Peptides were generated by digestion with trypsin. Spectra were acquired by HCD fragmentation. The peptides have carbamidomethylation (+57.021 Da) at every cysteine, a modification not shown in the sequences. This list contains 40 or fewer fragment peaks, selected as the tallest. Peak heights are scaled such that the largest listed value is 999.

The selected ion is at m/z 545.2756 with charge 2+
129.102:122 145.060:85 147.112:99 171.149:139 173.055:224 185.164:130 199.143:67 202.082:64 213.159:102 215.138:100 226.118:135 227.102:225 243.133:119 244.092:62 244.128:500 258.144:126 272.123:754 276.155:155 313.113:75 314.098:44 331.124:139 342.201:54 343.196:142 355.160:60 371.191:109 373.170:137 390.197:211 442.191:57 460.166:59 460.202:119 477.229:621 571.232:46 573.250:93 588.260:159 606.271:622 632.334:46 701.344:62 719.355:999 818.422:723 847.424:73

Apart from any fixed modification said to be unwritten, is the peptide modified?
Yes, as follows: deamidation on N1.

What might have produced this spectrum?
N(deam)GVVLESNEK (99%)

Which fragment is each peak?
129.102 → y1-H2O
145.060 → a2
147.112 → y1
171.149 → int(VV-CO)
173.055 → b2
185.164 → int(VL-CO)
199.143 → int(VV)
202.082 → int(SN)
213.159 → int(VL)
215.138 → int(LE-CO)
243.133 → int(LE)
244.092 → int(NE)
244.128 → a3
258.144 → y2-H2O
272.123 → b3
276.155 → y2
313.113 → int(ESN-H2O)
331.124 → int(ESN)
342.201 → int(VLE)
343.196 → a4
371.191 → b4
373.170 → y3-NH3
390.197 → y3
460.166 → int(ESNE)
460.202 → y4-NH3
477.229 → y4
588.260 → y5-H2O
606.271 → y5
701.344 → y6-H2O
719.355 → y6
818.422 → y7